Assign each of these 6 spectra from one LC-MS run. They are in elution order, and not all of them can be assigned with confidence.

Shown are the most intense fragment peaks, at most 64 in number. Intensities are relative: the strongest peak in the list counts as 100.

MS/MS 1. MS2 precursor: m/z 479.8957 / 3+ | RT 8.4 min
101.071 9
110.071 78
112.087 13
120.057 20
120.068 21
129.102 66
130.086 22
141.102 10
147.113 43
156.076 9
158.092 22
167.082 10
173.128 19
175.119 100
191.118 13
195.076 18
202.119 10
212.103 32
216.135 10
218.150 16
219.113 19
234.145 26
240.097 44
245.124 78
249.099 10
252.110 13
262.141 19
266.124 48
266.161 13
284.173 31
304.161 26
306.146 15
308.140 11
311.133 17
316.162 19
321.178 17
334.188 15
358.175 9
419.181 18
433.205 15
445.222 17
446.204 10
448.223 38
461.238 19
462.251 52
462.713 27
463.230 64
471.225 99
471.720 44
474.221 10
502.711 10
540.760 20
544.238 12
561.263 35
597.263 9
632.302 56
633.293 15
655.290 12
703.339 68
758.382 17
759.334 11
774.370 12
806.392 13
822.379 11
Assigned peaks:
* 147.113 = y1
* 234.145 = y2
* 321.178 = y3
* 806.392 = y7
* 540.760 = y9++
* 655.290 = y11++
* 358.175 = b3
* 632.302 = b5
* 502.711 = b8++
* 129.102 = y1-H2O
* 130.086 = y1-NH3
* 216.135 = y2-H2O
* 463.230 = y8-H2O++
* 308.140 = b5-NH3++
* 474.221 = precursor-NH3+++
* 110.071 = imm. H
Candidate peptides:
1. KNN(deam)HHEENISSK (confidence 60%)
2. KN(deam)NHHEENISSK (confidence 40%)
The site of the modification is ambiguous.
Precursor neutral mass: 1436.665 Da

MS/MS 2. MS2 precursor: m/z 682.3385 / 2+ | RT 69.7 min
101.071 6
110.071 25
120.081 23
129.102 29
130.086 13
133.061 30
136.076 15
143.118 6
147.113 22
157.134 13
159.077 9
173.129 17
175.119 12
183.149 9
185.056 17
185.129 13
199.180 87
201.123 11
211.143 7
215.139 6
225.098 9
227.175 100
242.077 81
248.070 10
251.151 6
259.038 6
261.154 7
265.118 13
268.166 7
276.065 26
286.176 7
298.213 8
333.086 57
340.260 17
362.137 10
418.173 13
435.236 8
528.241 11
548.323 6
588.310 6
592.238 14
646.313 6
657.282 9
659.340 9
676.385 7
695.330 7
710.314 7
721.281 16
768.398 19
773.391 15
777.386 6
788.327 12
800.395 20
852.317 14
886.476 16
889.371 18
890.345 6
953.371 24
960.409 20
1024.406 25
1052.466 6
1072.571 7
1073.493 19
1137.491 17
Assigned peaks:
* 147.113 = y1
* 261.154 = y3
* 592.238 = y6
* 721.281 = y7
* 852.317 = y8
* 953.371 = y9
* 1024.406 = y10
* 1137.491 = y11
* 227.175 = b2
* 340.260 = b3
* 129.102 = y1-H2O
* 130.086 = y1-NH3
* 528.241 = y6-CH4SO
* 657.282 = y7-CH4SO
* 788.327 = y8-CH4SO
* 889.371 = y9-CH4SO
* 960.409 = y10-CH4SO
* 1073.493 = y11-CH4SO
* 199.180 = a2
* 268.166 = internal LAT-H2O
* 286.176 = internal LAT
* 298.213 = internal LLA
* 362.137 = internal TME
Candidate peptides:
1. LLLATMESM(ox)N(-nh3)GGK (confidence 40%)
Precursor neutral mass: 1362.662 Da

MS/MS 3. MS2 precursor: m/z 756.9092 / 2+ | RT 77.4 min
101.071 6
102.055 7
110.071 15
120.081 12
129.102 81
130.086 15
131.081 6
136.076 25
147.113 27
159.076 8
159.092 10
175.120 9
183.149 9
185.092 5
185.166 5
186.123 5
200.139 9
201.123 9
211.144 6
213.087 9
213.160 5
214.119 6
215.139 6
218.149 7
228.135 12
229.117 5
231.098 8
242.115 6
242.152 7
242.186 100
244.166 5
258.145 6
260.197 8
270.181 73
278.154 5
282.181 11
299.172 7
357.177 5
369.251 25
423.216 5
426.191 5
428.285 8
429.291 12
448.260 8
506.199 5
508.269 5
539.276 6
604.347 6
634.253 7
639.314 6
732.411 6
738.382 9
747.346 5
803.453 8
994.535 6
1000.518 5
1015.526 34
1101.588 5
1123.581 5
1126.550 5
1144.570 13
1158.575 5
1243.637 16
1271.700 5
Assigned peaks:
* 147.113 = y1
* 278.154 = y2
* 448.260 = y4
* 604.347 = y6
* 732.411 = y8
* 803.453 = y9
* 1015.526 = y11
* 508.269 = y11++
* 1144.570 = y12
* 1243.637 = y13
* 270.181 = b2
* 369.251 = b3
* 130.086 = y1-NH3
* 1126.550 = y12-H2O
* 129.102 = a1
* 242.186 = a2
* 185.092 = internal PD-CO
* 185.166 = internal LV-CO
* 201.123 = internal VE-CO
* 213.087 = internal PD
* 213.160 = internal LV
* 228.135 = internal AGV
* 229.117 = internal VE
* 299.172 = internal AGVA
* 102.055 = imm. E
Candidate peptides:
1. (cam)-VLVEPDAGAGVAVMK (confidence 65%)
Precursor neutral mass: 1511.804 Da

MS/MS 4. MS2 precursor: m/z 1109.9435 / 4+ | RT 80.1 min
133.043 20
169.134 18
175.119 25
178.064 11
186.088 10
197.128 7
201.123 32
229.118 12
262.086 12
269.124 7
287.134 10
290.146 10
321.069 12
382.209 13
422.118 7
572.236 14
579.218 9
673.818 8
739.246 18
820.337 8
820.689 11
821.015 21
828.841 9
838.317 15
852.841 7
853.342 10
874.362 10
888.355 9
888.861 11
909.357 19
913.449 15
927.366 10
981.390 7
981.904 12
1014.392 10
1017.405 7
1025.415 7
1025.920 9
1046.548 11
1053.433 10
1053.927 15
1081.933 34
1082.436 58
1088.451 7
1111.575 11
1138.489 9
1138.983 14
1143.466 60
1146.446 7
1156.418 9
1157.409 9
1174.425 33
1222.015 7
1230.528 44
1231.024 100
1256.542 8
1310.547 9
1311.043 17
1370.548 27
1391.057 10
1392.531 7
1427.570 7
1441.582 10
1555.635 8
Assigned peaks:
* 175.119 = y1
* 290.146 = y2
* 579.218 = y4
* 739.246 = y5
* 838.317 = y6
* 909.357 = y7
* 1143.466 = y9
* 572.236 = y9++
* 1256.542 = y10
* 853.342 = y13++
* 888.861 = y14++
* 981.904 = y15++
* 1025.415 = y16++
* 1053.927 = y17++
* 1082.436 = y18++
* 1138.983 = y19++
* 1231.024 = y21++
* 821.015 = y21+++
* 1311.043 = y22++
* 874.362 = y22+++
* 1391.057 = y23++
* 1441.582 = y24++
* 1088.451 = y28+++
* 229.118 = b2
* 927.366 = b8
* 1014.392 = b9
* 1174.425 = b10
* 1370.548 = b12
* 1427.570 = b13
* 1555.635 = b14
* 828.841 = b15++
* 1222.015 = y21-H2O++
* 1156.418 = b10-H2O
* 1157.409 = b10-NH3
* 820.337 = b15-NH3++
* 201.123 = a2
* 169.134 = internal PV-CO
* 186.088 = internal GQ
* 197.128 = internal PV
* 262.086 = internal TC(cam)
* 269.124 = internal GQT-H2O
* 287.134 = internal GQT
* 321.069 = internal C(cam)C(cam)
* 382.209 = internal PVGQ
* 422.118 = internal TC(cam)C(cam)
* 133.043 = imm. C(cam)
* 1025.920 = y16++ M+1
Candidate peptides:
1. DIGC(cam)DQHTSC(cam)PVGQTC(cam)C(cam)PSLGGSWAC(cam)C(cam)Q(deam)LPHAVC(cam)C(cam)EDR (confidence 60%)
2. DIGC(cam)DQHTSC(cam)PVGQTC(cam)C(cam)PSLGGSWAC(cam)C(cam)QLPHAVC(cam)C(cam)EDR at M+1 (confidence 15%)
The 1 Da shift has two readings: isotope or deamidation.
Precursor neutral mass: 4435.745 Da

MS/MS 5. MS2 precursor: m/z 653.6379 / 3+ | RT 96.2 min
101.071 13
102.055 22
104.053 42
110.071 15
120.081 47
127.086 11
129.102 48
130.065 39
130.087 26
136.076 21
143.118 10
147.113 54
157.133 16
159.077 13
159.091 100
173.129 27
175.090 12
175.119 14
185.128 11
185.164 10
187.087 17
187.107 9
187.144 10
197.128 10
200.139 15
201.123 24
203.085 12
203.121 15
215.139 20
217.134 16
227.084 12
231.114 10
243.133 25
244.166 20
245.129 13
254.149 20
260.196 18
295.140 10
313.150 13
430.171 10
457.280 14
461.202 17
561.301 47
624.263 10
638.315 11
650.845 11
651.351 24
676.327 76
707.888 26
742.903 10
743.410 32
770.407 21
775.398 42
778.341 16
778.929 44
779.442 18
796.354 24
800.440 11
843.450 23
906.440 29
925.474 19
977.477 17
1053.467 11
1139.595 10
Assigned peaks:
* 147.113 = y1
* 561.301 = y6
* 676.327 = y7
* 775.398 = y8
* 906.440 = y9
* 977.477 = y10
* 245.129 = b2
* 461.202 = b4
* 624.263 = b5
* 796.354 = b7
* 1053.467 = b9
* 129.102 = y1-H2O
* 130.087 = y1-NH3
* 778.341 = b7-H2O
* 217.134 = a2
* 175.090 = internal AM-CO
* 203.085 = internal AM
* 102.055 = imm. E
* 104.053 = imm. M
* 120.081 = imm. F
* 136.076 = imm. Y
* 159.091 = imm. W
Candidate peptides:
1. PFSEYTAWAMVDGGSNVK (confidence 99%)
Chemical formula: C88H127N21O28S
Share of listed intensity explained: 50%
Precursor neutral mass: 1957.892 Da

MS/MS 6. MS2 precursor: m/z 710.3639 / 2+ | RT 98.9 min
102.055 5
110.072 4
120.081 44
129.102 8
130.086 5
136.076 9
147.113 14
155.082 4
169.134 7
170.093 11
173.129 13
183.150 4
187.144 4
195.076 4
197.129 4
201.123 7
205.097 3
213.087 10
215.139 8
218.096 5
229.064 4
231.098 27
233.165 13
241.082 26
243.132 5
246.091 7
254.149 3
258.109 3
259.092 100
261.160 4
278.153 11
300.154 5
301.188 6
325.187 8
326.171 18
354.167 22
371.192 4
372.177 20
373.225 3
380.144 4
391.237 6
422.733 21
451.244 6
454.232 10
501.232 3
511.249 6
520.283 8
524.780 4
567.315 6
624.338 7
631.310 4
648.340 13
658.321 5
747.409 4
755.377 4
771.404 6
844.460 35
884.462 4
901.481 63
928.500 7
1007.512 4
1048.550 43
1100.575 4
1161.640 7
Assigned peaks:
* 147.113 = y1
* 278.153 = y2
* 391.237 = y3
* 520.283 = y4
* 648.340 = y5
* 747.409 = y6
* 844.460 = y7
* 422.733 = y7++
* 901.481 = y8
* 451.244 = y8++
* 1048.550 = y9
* 524.780 = y9++
* 1161.640 = y10
* 259.092 = b2
* 372.177 = b3
* 129.102 = y1-H2O
* 130.086 = y1-NH3
* 373.225 = y3-H2O
* 631.310 = y5-NH3
* 884.462 = y8-NH3
* 241.082 = b2-H2O
* 354.167 = b3-H2O
* 501.232 = b4-H2O
* 102.055 = a1
* 231.098 = a2
* 155.082 = internal GP
* 169.134 = internal PV-CO
* 197.129 = internal PV
* 205.097 = internal FG
* 215.139 = internal EI-CO
* 233.165 = internal IF-CO
* 243.132 = internal EI
* 254.149 = internal GPV
* 258.109 = internal QQ(deam)
* 261.160 = internal IF
* 325.187 = internal PVQ
* 371.192 = internal QQ(deam)I
* 454.232 = internal PVQQ(deam)
* 567.315 = internal PVQQ(deam)I
* 120.081 = imm. F
Candidate peptides:
1. EEIFGPVQQ(deam)IMK (confidence 98%)
Chemical formula: C64H102N14O20S
Share of listed intensity explained: 79%
Precursor neutral mass: 1418.713 Da

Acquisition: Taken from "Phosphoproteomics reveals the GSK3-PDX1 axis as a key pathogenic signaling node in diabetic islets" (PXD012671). The study's record names Homo sapiens and Mus musculus. Proteins were cut into peptides with trypsin. Instrument: Q Exactive (fragmentation by HCD).